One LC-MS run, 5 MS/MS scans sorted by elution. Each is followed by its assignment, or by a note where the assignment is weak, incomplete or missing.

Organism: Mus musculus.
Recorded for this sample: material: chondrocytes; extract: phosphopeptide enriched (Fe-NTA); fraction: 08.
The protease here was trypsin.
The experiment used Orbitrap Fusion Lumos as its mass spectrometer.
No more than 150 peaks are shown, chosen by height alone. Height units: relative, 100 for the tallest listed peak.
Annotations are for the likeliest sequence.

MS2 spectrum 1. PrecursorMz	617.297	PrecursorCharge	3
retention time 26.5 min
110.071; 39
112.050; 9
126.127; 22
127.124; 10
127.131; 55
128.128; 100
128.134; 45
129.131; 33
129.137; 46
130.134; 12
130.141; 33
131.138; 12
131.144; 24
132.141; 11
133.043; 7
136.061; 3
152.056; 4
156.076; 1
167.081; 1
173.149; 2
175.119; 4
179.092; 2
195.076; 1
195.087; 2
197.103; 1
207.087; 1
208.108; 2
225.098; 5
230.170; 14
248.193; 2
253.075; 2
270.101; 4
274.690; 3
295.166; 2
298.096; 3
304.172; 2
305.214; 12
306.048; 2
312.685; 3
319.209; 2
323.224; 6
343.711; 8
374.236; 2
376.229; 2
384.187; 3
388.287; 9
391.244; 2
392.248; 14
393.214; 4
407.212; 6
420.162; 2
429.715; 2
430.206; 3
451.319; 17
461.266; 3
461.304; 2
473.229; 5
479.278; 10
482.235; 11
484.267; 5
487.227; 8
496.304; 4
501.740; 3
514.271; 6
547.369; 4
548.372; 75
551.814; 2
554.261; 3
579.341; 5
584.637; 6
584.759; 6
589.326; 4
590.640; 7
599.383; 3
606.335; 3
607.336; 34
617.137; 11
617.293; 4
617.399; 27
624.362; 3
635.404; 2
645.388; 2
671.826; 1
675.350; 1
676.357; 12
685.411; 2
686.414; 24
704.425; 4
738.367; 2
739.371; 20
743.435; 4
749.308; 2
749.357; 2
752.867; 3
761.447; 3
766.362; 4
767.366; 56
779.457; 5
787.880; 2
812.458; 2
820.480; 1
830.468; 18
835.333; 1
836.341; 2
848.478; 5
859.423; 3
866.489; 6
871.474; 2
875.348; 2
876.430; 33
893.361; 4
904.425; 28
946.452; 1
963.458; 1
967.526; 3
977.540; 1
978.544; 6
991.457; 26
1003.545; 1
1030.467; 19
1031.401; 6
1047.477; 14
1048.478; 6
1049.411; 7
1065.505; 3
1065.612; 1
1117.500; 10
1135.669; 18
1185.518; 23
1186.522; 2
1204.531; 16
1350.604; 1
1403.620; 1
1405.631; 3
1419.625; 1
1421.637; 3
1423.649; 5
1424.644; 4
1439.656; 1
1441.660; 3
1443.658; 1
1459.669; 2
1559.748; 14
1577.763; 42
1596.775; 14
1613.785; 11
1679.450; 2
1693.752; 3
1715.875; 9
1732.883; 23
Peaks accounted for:
| m/z | ion |
|---|---|
| 110.071 | imm. H |
| 126.127 | reporter ion |
| 127.124 | reporter ion |
| 127.131 | reporter ion |
| 128.128 | reporter ion |
| 128.134 | reporter ion |
| 129.131 | reporter ion |
| 129.137 | reporter ion |
| 130.134 | reporter ion |
| 130.141 | reporter ion |
| 131.138 | reporter ion |
| 131.144 | reporter ion |
| 132.141 | reporter ion |
| 133.043 | imm. C(cam) |
| 197.103 | internal HS-CO |
| 207.087 | internal HS-H2O |
| 225.098 | internal HS |
| 270.101 | internal C[Carbamidomethyl]H-CO |
| 274.690 | y2++ |
| 298.096 | internal C[Carbamidomethyl]H |
| 305.214 | whole tag |
| 392.248 | b1 |
| 451.319 | y1 |
| 461.266 | b2-H2O |
| 479.278 | b2 |
| 487.227 | b6-H2O++ |
| 548.372 | y2 |
| 579.341 | a3 |
| 584.637 | precursor-H3PO4+++ |
| 589.326 | b3-H2O |
| 607.336 | b3 |
| 617.293 | precursor+++ |
| 635.404 | y3 |
| 704.425 | y4-H3PO4 |
| 739.371 | a4 |
| 749.357 | b4-H2O |
| 761.447 | y5-H3PO4 |
| 767.366 | b4 |
| 848.478 | y6-H3PO4 |
| 859.423 | y5 |
| 876.430 | a5 |
| 904.425 | b5 |
| 946.452 | y6 |
| 963.458 | a6 |
| 991.457 | b6 |
| 1030.467 | b7-H2O |
| 1065.505 | y7-H2O |
| 1117.500 | b8-H3PO4 |
| 1204.531 | b9-H3PO4 |
Best match: [TMTpro]-SSQC[Carbamidomethyl]HSGS[Phospho]SPK[TMTpro] [0.60]; [TMTpro]-SSQC[Carbamidomethyl]HS[Phospho]GSSPK[TMTpro] [0.25]; [TMTpro]-SSQC[Carbamidomethyl]HSGSS[Phospho]PK[TMTpro] [0.15]
From protein: NF-kappa-B-repressing factor (Nkrf, Q8BY02)
Protein positions: 421-431

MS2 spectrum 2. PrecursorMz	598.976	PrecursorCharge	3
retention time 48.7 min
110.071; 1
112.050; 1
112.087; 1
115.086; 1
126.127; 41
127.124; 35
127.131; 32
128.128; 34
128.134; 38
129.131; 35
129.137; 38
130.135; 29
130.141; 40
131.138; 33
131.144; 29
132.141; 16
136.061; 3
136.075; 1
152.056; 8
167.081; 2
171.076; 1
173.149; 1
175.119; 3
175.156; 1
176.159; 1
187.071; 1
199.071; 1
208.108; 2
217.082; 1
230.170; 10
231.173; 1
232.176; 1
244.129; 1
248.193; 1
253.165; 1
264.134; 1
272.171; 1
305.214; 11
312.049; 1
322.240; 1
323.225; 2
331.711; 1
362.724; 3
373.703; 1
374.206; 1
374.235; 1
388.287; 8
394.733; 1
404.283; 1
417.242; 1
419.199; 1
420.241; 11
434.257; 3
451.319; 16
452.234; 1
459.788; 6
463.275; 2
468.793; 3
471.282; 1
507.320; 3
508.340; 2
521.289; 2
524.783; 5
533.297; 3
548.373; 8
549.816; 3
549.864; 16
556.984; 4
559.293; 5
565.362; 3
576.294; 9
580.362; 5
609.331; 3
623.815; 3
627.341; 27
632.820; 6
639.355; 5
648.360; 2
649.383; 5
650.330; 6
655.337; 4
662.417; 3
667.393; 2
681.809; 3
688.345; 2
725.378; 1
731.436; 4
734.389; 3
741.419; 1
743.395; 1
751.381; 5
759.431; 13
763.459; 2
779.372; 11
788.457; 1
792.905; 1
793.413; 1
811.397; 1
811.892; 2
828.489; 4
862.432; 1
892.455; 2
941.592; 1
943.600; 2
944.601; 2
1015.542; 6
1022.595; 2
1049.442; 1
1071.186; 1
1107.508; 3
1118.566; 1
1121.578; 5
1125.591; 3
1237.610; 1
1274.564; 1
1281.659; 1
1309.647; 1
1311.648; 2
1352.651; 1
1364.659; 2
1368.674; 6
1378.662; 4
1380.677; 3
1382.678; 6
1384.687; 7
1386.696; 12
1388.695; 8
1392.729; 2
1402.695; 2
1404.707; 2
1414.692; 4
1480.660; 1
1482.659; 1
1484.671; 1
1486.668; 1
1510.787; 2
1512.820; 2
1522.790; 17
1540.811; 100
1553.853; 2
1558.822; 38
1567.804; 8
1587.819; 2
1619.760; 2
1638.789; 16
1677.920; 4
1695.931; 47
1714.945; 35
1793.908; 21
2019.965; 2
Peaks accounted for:
| m/z | ion |
|---|---|
| 112.087 | imm. R-NH3 |
| 126.127 | reporter ion |
| 127.124 | reporter ion |
| 127.131 | reporter ion |
| 128.128 | reporter ion |
| 128.134 | reporter ion |
| 129.131 | reporter ion |
| 129.137 | reporter ion |
| 130.135 | reporter ion |
| 130.141 | reporter ion |
| 131.138 | reporter ion |
| 131.144 | reporter ion |
| 132.141 | reporter ion |
| 305.214 | whole tag |
| 420.241 | b1 |
| 451.319 | y1 |
| 452.234 | y4++ |
| 459.788 | y5-H3PO4++ |
| 521.289 | b2 |
| 524.783 | b6++ |
| 559.293 | b7-H3PO4++ |
| 580.362 | y2 |
| 623.815 | b8-H3PO4++ |
| 639.355 | y8-H3PO4++ |
| 649.383 | y3-H3PO4 |
| 650.330 | b3 |
| 688.345 | y8++ |
| 751.381 | a4 |
| 779.372 | b4 |
| 892.455 | b5 |
Best match: [TMTpro]-DTEELRS[Phospho]EK[TMTpro] [0.90]
Elemental formula: C60[13C]14H126N15[15N]4O29P
Bonds covered: 8 of 8
From protein: Serine/threonine-protein kinase MRCK alpha (Cdc42bpa, Q3UU96)
Protein positions: 934-942
Order not fixed by the main ion series: none

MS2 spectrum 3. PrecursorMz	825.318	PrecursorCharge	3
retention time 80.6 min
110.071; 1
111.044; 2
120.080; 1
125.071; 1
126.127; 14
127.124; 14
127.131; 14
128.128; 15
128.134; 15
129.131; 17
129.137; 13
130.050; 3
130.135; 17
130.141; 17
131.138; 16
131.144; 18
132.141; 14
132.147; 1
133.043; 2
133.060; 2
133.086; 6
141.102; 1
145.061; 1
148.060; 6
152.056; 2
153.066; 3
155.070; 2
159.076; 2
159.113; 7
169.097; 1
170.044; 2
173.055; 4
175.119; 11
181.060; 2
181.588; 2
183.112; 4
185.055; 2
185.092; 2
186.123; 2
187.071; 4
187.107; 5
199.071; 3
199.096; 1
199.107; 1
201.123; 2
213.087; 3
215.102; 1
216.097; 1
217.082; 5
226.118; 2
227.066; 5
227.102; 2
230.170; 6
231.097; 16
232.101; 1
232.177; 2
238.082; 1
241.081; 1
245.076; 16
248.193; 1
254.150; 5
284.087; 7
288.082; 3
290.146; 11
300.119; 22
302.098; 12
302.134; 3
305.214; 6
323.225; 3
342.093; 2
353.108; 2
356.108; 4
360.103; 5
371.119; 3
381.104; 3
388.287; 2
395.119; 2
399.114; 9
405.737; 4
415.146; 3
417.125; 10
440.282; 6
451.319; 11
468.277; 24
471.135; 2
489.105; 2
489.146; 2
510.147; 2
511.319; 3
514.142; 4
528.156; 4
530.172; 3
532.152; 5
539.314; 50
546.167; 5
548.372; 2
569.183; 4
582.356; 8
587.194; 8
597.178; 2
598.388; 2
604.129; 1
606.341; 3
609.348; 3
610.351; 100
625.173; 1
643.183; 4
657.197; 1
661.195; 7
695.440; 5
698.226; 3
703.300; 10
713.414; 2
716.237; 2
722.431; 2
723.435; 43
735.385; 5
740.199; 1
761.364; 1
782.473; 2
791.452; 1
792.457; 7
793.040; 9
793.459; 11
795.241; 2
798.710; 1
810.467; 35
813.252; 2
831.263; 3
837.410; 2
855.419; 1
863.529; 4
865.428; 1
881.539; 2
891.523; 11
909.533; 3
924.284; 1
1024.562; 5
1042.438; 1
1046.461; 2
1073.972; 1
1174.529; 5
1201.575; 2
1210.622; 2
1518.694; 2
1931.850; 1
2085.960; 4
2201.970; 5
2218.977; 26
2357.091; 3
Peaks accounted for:
| m/z | ion |
|---|---|
| 126.127 | reporter ion |
| 127.124 | reporter ion |
| 127.131 | reporter ion |
| 128.128 | reporter ion |
| 128.134 | reporter ion |
| 129.131 | reporter ion |
| 129.137 | reporter ion |
| 130.050 | y1-H2O |
| 130.135 | reporter ion |
| 130.141 | reporter ion |
| 131.138 | reporter ion |
| 131.144 | reporter ion |
| 132.141 | reporter ion |
| 132.147 | reporter ion |
| 133.043 | imm. C(cam) |
| 145.061 | internal DG-CO |
| 148.060 | y1 |
| 159.076 | internal GE-CO |
| 159.113 | internal SV-CO |
| 169.097 | internal SV-H2O |
| 173.055 | internal DG |
| 183.112 | internal LS-H2O |
| 187.071 | internal GE |
| 187.107 | internal SV |
| 201.123 | internal LS |
| 215.102 | internal VD |
| 217.082 | internal ED-CO |
| 227.066 | internal ED-H2O |
| 231.097 | y2-H3PO4 |
| 232.101 | y2-H3PO4 isotope |
| 245.076 | internal ED |
| 284.087 | internal DGE-H2O |
| 288.082 | internal GDD |
| 302.098 | internal DGE |
| 302.134 | internal SVD |
| 305.214 | whole tag |
| 342.093 | internal DED-H2O |
| 360.103 | internal DED |
| 417.125 | internal DGED |
| 440.282 | a1 |
| 468.277 | b1 |
| 489.105 | y3 |
| 489.146 | internal EDED |
| 511.319 | a2 |
| 539.314 | b2 |
| 582.356 | a3 |
| 604.129 | y4 |
| 610.351 | b3 |
| 695.440 | a4 |
| 723.435 | b4 |
| 782.473 | a5 |
| 792.457 | b5-H2O |
| 810.467 | b5 |
| 881.539 | a6 |
| 891.523 | b6-H2O |
| 909.533 | b6 |
| 1024.562 | b7 |
| 1210.622 | b9 |
Best match: [TMTpro]-YAALSVDGEDEDEGDDC[Carbamidomethyl]T[Phospho]E [0.99]
Elemental formula: C90[13C]7H146N21[15N]2O48PS
Bonds covered: 11 of 18
From protein: Eukaryotic translation initiation factor 4B (Eif4b, Q8BGD9)
Protein positions: 593-611
Order not fixed by the main ion series: G8-E9, D10-D15, C17-T18

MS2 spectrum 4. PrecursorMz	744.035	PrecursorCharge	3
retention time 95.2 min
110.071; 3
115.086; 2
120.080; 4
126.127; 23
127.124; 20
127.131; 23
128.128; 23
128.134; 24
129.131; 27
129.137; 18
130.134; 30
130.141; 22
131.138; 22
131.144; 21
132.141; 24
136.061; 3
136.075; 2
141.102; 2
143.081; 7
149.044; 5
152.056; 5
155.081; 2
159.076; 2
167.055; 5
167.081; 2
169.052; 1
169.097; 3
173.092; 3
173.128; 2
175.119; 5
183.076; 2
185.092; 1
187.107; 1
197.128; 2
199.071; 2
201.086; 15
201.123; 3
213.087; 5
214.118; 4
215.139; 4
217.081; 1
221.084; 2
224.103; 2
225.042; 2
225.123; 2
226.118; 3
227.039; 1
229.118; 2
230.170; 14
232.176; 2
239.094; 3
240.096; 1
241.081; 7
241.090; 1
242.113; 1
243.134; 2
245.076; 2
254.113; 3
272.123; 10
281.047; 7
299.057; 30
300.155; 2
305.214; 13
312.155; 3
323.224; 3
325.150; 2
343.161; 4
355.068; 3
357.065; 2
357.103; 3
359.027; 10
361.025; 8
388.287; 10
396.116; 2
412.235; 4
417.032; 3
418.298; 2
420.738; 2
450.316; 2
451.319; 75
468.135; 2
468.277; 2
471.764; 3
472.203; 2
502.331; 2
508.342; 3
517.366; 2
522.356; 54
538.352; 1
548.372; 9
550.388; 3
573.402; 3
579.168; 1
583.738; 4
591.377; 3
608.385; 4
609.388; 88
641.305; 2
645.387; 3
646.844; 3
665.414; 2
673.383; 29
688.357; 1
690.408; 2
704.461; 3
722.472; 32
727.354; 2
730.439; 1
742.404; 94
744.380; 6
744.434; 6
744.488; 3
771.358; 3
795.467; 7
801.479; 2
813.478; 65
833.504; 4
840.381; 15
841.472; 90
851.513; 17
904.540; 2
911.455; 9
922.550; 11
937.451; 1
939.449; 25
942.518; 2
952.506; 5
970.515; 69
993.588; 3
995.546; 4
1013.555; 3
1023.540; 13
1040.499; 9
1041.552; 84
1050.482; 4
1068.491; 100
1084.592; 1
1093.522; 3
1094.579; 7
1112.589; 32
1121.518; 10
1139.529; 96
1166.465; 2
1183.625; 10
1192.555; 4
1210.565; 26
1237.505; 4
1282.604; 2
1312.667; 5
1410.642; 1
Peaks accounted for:
| m/z | ion |
|---|---|
| 115.086 | internal AA-CO |
| 126.127 | reporter ion |
| 127.124 | reporter ion |
| 127.131 | reporter ion |
| 128.128 | reporter ion |
| 128.134 | reporter ion |
| 129.131 | reporter ion |
| 129.137 | reporter ion |
| 130.134 | reporter ion |
| 130.141 | reporter ion |
| 131.138 | reporter ion |
| 131.144 | reporter ion |
| 132.141 | reporter ion |
| 143.081 | internal AA |
| 159.076 | internal SA |
| 173.092 | internal EA-CO |
| 173.128 | internal LS-CO |
| 183.076 | internal EA-H2O |
| 201.086 | internal EA |
| 201.123 | internal LS |
| 214.118 | internal AAA |
| 215.139 | internal EL-CO |
| 225.123 | internal EL-H2O |
| 229.118 | internal VE |
| 241.081 | b2-H3PO4 |
| 243.134 | internal EL |
| 254.113 | internal EAA-H2O |
| 272.123 | internal EAA |
| 300.155 | internal VEA |
| 305.214 | whole tag |
| 343.161 | internal EAAA |
| 396.116 | internal S[Phospho]VE |
| 451.319 | y1 |
| 522.356 | y2 |
| 583.738 | b6++ |
| 591.377 | y3-H2O |
| 609.388 | y3 |
| 641.305 | b9-H3PO4++ |
| 673.383 | b3-H3PO4 |
| 704.461 | y4-H2O |
| 722.472 | y4 |
| 771.358 | b3 |
| 833.504 | y5-H2O |
| 840.381 | b4-H3PO4 |
| 851.513 | y5 |
| 904.540 | y6-H2O |
| 922.550 | y6 |
| 939.449 | b5-H3PO4 |
| 993.588 | y7 |
| 1068.491 | b6-H3PO4 |
| 1139.529 | b7-H3PO4 |
| 1166.465 | b6 |
| 1210.565 | b8-H3PO4 |
| 1237.505 | b7 |
| 1410.642 | b10-H3PO4 |
Best match: [Acetyl]-S[Phospho]EK[TMTpro]S[Phospho]VEAAAELSAK[TMTpro] [0.99]
Elemental formula: C77[13C]14H156N18[15N]4O37P2
Bonds covered: 9 of 13
From protein: Parathymosin (Ptms, Q9D0J8)
Protein positions: 2-15
Order not fixed by the main ion series: S1-K3, S4-E6

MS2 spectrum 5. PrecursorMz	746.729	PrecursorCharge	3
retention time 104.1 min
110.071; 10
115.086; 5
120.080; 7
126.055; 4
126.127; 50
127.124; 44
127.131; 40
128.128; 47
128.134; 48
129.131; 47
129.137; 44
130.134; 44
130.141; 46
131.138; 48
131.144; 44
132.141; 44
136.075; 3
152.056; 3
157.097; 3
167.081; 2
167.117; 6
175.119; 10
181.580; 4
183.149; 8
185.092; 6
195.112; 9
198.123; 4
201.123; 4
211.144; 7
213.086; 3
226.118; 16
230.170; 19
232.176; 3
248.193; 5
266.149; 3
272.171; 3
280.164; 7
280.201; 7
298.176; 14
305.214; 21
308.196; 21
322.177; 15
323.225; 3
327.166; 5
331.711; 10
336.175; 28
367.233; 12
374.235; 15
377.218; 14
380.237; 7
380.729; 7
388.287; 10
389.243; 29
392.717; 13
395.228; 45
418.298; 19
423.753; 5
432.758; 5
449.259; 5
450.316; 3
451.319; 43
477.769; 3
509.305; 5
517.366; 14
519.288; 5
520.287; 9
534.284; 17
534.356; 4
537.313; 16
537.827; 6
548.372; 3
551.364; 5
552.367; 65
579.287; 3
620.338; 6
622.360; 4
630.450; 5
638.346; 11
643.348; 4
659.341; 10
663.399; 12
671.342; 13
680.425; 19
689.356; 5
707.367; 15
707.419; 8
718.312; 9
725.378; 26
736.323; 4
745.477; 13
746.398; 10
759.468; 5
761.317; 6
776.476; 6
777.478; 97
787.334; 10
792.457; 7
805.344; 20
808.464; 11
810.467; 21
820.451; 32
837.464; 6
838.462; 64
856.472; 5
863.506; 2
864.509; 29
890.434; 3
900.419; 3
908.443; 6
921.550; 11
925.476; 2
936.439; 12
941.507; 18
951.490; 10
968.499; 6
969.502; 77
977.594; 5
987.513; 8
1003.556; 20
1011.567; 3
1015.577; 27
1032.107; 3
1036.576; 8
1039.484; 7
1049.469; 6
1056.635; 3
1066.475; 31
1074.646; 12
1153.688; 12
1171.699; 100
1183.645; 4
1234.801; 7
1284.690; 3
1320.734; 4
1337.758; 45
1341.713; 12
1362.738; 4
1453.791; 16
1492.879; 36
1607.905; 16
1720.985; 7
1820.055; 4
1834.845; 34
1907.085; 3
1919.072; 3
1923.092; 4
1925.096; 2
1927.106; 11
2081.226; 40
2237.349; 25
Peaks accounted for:
| m/z | ion |
|---|---|
| 126.127 | reporter ion |
| 127.124 | reporter ion |
| 127.131 | reporter ion |
| 128.128 | reporter ion |
| 128.134 | reporter ion |
| 129.131 | reporter ion |
| 129.137 | reporter ion |
| 130.134 | reporter ion |
| 130.141 | reporter ion |
| 131.138 | reporter ion |
| 131.144 | reporter ion |
| 132.141 | reporter ion |
| 136.075 | imm. Y |
| 157.097 | internal SP-CO |
| 167.081 | internal SP-H2O |
| 167.117 | internal PP-CO |
| 183.149 | internal PL-CO |
| 185.092 | internal SP |
| 195.112 | internal PP |
| 198.123 | internal PQ-CO |
| 201.123 | internal SL |
| 211.144 | internal PL |
| 226.118 | internal PQ |
| 280.164 | internal PLS-H2O |
| 298.176 | internal PLS |
| 305.214 | whole tag |
| 308.196 | internal PPL |
| 327.166 | internal PQT |
| 331.711 | y3-H2O++ |
| 380.237 | y4-H2O++ |
| 380.729 | y4-NH3++ |
| 389.243 | y4++ |
| 395.228 | internal PPLS |
| 423.753 | y5-H2O++ |
| 432.758 | y5++ |
| 451.319 | y1 |
| 534.356 | y2-H2O |
| 537.827 | y7++ |
| 552.367 | y2 |
| 620.338 | internal PPLSPQ |
| 638.346 | b3-H3PO4 |
| 663.399 | y3-NH3 |
| 680.425 | y3 |
| 718.312 | b3-H2O |
| 725.378 | b4-H3PO4 |
| 736.323 | b3 |
| 759.468 | y4-H2O |
| 777.478 | y4 |
| 805.344 | b4-H2O |
| 838.462 | b5-H3PO4 |
| 864.509 | y5 |
| 908.443 | a5 |
| 936.439 | b5 |
| 969.502 | b6-H3PO4 |
| 977.594 | y6 |
| 1049.469 | b6-H2O |
| 1056.635 | y7-H2O |
| 1074.646 | y7 |
| 1153.688 | y8-H2O |
| 1171.699 | y8 |
Best match: [TMTpro]-S[Phospho]YTSLMPPLSPQTK[TMTpro] [0.90]
Elemental formula: C85[13C]14H163N18[15N]4O31PS
Bonds covered: 10 of 13
From protein: Ras association (RalGDS/AF-6) and pleckstrin homology domains 1 (Raph1, F2Z3U3)
Protein positions: 602-615
Order not fixed by the main ion series: S1-T3, S4-L5
Probably co-isolated: [TMTpro]-DNHLLGTFDLTGIPPAPR (3+, m/z 746.74): y1 175.119, y2 272.171, b2 534.284, y5 537.313, b3 671.342, y7 707.419, y8 808.464, y9 921.550, y10 1036.576, y11 1183.645, y12 1284.690, y13 1341.713